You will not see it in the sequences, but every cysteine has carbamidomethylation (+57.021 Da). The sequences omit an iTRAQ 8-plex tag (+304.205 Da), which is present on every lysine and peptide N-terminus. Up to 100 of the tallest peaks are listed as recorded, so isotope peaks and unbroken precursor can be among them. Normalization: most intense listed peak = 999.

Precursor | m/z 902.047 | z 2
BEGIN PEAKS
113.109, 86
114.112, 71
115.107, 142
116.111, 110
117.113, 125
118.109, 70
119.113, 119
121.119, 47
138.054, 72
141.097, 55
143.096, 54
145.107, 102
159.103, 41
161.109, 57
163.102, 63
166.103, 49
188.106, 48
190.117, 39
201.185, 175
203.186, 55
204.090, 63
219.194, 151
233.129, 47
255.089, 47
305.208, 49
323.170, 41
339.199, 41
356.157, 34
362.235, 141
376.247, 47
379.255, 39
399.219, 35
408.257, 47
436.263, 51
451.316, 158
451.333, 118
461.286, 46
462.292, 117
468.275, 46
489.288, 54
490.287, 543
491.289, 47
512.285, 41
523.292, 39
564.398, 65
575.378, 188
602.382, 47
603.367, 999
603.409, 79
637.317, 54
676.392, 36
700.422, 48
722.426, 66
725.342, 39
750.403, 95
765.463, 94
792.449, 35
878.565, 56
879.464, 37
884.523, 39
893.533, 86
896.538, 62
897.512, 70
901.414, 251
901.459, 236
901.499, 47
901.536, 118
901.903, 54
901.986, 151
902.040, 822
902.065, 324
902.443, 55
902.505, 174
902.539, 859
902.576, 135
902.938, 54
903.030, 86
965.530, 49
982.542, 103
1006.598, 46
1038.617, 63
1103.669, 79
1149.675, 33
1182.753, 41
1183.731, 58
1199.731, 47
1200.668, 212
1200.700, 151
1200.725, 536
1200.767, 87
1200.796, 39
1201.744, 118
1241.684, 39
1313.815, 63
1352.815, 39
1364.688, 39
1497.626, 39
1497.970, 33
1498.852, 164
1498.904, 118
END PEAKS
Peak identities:
451.32	y1 +K
564.40	y2 +L
765.46	y4 +SN
878.57	y5 +I
1006.60	y6 +Q
1103.67	y7 +P
1200.73	y8 +P
1313.82	y9 +I
362.24	b1 +G
490.29	b2 +Q
603.37	b3 +I
700.42	b4 +P
1038.62	b7 +PQI
462.29	a2
575.38	a3
893.53	precursor-NH3++
902.04	precursor++
323.17	int. PPQ
339.20	int. QIP
305.21	cleaved tag
113.11	reporter
114.11	reporter
115.11	reporter
116.11	reporter
117.11	reporter
118.11	reporter
119.11	reporter
121.12	reporter
491.29	b2 13C
First choice: GQIPPQISNLK
Confidence in the match: 99%
Lower-ranked matches: n/a
Modifications: only the fixed ones
Calculated monoisotopic mass: 1802.0875 Da
Matched intensity: 44%
Backbone bonds with an ion: 9 of 10
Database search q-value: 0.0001
Neutral mass: 1802.079 Da

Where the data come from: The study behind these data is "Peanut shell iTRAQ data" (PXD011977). The sample was obtained from Arachis hypogaea. Experimental condition: run type: fraction series; material: shell; extract: high-pH reversed-phase peptide fraction; itraq channels: mixed treatment conditions. Enzyme used for proteolysis: trypsin. Analysis was carried out on TripleTOF 5600.